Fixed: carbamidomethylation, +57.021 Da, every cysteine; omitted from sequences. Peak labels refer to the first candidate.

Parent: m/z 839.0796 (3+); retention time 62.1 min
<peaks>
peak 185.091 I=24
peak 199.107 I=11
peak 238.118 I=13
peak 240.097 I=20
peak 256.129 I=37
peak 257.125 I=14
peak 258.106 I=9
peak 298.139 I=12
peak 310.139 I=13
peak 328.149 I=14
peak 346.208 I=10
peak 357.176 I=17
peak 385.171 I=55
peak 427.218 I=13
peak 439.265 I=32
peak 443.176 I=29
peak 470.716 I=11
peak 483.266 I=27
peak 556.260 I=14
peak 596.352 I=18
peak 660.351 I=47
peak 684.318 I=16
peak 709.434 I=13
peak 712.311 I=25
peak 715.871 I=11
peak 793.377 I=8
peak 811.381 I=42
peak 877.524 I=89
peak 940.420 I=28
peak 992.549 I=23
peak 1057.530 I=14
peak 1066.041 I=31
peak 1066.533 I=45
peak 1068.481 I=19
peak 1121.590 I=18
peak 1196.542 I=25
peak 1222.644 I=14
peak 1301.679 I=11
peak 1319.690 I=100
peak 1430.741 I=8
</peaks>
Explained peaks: 185.091: b2, 199.107: internal PT, 238.118: b3-H2O, 240.097: internal EQ-H2O, 256.129: b3, 257.125: internal QQ, 258.106: internal EQ, 298.139: internal PAE, 310.139: internal EPT-H2O, 328.149: internal EPT, 346.208: y3, 357.176: a4, 385.171: b4, 427.218: internal PTEV, 439.265: y8++, 443.176: internal PTED, 483.266: y4, 556.260: internal PTEVE, 596.352: y5, 660.351: y12++, 684.318: a7, 709.434: y6, 712.311: b7, 715.871: y13-NH3++, 793.377: b8-H2O, 811.381: b8, 877.524: y8, 940.420: b9, 992.549: y9, 1057.530: y19-NH3++, 1066.041: y19++, 1068.481: b10, 1121.590: y10, 1196.542: b11, 1222.644: y11, 1301.679: y12-H2O, 1319.690: y12
Ranking:
1. SPAEPTEVEQQPTEDPALLHQAK (strong)
2. PSAEPTEVEQQPTEDPALLHQAK (very weak)
Molecular formula: C108H171N29O40
Calculated mass: 2514.2238 Da
Error: -2.7 ppm
Matched intensity: 93%
Bonds covered: 16 of 22
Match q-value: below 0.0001
Order not shown by the fragments: S1-P2, P5-E7, P16-A17, Q21-K23

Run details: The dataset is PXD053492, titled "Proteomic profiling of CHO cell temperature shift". Species of origin: Cricetulus griseus. The sample: strain: CHO-K1 (monoclonal antibody producing); material: cells; medium: SFM-II; treatment: 37 °C (no shift). The digesting enzyme was trypsin. Fragmentation: HCD; instrument: Orbitrap Eclipse.